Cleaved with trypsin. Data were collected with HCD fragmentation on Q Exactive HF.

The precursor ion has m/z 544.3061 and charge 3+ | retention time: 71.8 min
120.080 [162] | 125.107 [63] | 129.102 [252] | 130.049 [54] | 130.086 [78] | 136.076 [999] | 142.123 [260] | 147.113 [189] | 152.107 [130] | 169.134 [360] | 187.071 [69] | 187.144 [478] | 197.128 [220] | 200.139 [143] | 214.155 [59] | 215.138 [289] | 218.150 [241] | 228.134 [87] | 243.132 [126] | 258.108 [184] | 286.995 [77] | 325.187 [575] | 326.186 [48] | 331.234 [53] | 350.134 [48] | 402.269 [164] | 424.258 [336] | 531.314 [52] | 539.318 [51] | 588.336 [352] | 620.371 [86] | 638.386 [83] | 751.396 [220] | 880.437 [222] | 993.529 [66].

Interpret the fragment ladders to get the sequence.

Precursor m/z = 544.3061, charge = 3+, neutral mass = 1629.896 Da.

Reading from the C-terminal end, the y series starts at water plus a proton (19.018):
y1 147.113: +128.095 = K
y2 218.150: +71.037 = A
y3 331.234: +113.084 = L/I
y4 402.269: +71.035 = A
y5 531.314: +129.045 = E
y6 588.336: +57.022 = G
y7 751.396: +163.060 = Y
y8 880.437: +129.041 = E
y9 993.529: +113.092 = L/I
Spacing between the final y ion and MH+: 637.37 = an open gap

b series, reading in from the N-terminus, initial value a proton (1.007):
b2 215.138: +214.131 = a mass that would fit L/I + T
b? 539.318: +324.180 = an open gap
b? 638.386: +99.068 = V

Result: (214.131 Da)(324.180 Da)VLEYGEALAK, incomplete where a mass is shown. Mass does not tell L from I, so L stands for either.

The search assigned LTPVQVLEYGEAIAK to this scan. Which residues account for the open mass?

LT weighs 214.132, for the gap of 214.131.
PVQ weighs 324.180, for the gap of 324.180.
Its calculated mass is 1629.898 Da, and the precursor gives 1629.896.

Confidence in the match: 0.99
Fragment matches: 129.102 -> y1-H2O; 130.086 -> y1-NH3; 136.076 -> Imm-Y; 147.113 -> y1; 187.071 -> GE internal; 187.144 -> a2; 197.128 -> b2-H2O; 200.139 -> y2-H2O; 215.138 -> b2; 218.150 -> y2; 228.134 -> VQ internal; 243.132 -> LE internal; 258.108 -> GEA internal; 325.187 -> PVQ internal; 331.234 -> y3; 350.134 -> EYG internal; 402.269 -> y4; 424.258 -> PVQV internal; 531.314 -> y5; 539.318 -> b5; 588.336 -> y6; 620.371 -> b6-H2O; 638.386 -> b6; 751.396 -> y7; 880.437 -> y8; 993.529 -> y9